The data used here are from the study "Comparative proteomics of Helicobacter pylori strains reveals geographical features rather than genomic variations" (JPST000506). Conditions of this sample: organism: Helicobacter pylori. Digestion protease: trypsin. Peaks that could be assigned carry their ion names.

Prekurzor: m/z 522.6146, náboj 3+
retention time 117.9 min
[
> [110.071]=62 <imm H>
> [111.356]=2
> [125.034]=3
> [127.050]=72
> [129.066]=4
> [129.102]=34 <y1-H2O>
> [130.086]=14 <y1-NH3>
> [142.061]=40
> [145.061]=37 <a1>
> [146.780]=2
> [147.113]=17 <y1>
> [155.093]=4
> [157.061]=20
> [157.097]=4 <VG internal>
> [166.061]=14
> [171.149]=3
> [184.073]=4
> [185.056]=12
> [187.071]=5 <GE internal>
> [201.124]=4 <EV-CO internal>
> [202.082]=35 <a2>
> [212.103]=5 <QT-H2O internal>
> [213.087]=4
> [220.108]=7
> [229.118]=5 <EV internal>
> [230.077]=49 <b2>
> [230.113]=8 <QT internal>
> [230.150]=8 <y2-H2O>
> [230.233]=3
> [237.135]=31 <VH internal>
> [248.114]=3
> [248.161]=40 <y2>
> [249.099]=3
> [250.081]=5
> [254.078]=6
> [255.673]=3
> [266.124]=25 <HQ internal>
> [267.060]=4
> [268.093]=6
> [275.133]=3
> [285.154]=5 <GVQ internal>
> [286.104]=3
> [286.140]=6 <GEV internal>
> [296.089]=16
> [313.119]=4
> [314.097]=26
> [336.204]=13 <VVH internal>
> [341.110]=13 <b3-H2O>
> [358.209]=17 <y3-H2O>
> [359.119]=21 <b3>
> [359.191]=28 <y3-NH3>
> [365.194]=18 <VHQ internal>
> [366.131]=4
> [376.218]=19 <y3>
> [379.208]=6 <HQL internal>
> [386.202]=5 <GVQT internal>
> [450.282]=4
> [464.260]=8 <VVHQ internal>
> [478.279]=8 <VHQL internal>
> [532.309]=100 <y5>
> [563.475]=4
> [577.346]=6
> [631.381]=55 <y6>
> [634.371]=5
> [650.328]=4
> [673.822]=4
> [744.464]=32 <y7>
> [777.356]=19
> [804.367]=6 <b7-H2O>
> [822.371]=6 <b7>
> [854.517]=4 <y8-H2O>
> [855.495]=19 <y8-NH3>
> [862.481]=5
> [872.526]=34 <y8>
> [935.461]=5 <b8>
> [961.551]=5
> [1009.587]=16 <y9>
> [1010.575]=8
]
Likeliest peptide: (+57.02)-DGEVVHQLVGVQTK [likely]; D(+57.02)GEVVHQLVGVQTK [long shot]
Neutral mass: 1564.822 Da